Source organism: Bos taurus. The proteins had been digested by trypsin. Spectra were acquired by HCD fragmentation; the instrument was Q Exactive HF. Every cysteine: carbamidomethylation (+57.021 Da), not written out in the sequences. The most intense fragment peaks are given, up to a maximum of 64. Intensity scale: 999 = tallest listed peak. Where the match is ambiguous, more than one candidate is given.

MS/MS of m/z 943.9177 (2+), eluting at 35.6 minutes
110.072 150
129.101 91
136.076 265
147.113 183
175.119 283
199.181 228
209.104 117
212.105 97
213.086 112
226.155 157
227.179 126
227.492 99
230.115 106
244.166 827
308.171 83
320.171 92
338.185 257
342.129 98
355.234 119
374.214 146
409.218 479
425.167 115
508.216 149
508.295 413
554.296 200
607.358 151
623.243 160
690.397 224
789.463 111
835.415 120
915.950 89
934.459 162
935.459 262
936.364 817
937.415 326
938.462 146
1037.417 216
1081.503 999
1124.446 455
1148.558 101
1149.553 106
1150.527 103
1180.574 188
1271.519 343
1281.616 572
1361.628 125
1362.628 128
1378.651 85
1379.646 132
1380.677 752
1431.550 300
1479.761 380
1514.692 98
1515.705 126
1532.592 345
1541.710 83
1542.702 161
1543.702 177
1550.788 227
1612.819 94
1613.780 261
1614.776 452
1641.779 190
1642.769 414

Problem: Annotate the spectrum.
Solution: 936.36 [y8] | 1124.45 [y10] | 1532.59 [y13] | 1271.52 [y11] | 1431.55 [y12] | 175.12 [y1] | 199.18 [a2] | 1037.42 [y9] | 623.24 [y5] | 508.22 [y4] | 355.23 [b3] | 1149.55 [b10]

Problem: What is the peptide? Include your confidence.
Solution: LLQTCFSTPTDDSMDR
Match probability: 99%
Next best: n/a

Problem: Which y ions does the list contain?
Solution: y1, y4, y5, y8, y9, y10, y11, y12 and y13.